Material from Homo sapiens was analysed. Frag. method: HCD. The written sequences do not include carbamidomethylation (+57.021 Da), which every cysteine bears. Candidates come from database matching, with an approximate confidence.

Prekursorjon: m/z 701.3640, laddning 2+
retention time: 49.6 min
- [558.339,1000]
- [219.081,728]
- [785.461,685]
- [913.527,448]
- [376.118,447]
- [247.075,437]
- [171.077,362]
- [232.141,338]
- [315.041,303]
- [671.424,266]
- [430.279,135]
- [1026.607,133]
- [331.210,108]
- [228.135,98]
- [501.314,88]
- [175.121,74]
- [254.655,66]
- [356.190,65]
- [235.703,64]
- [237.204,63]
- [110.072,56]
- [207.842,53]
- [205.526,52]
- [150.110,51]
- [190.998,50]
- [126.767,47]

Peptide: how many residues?
Peptide length = 13 residues.

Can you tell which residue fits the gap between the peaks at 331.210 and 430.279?
Gap: 99.069 | Match: valine (V) | Residue mass: 99.068

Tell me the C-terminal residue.
Arginine (R)

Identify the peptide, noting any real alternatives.
DMELQNLGAVVGR
Certainty: 0.99
Alternatives: n/a

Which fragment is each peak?
175.121 [y1] | 232.141 [y2] | 331.210 [y3] | 430.279 [y4] | 501.314 [y5] | 558.339 [y6] | 671.424 [y7] | 785.461 [y8] | 913.527 [y9] | 1026.607 [y10] | 247.075 [b2] | 376.118 [b3] | 219.081 [a2] | 228.135 [internal NL]

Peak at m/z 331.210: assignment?
The peak at m/z 331.210 is y3: the last 3 residues (VGR), charge 1+.

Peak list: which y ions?
y1, y2, y3, y4, y5, y6, y7, y8, y9 and y10.

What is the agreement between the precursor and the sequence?
theoretical_mz=701.3614; error=+3.7 ppm.

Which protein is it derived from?
Phakinin (BFSP2, Q13515), residues 357 to 369.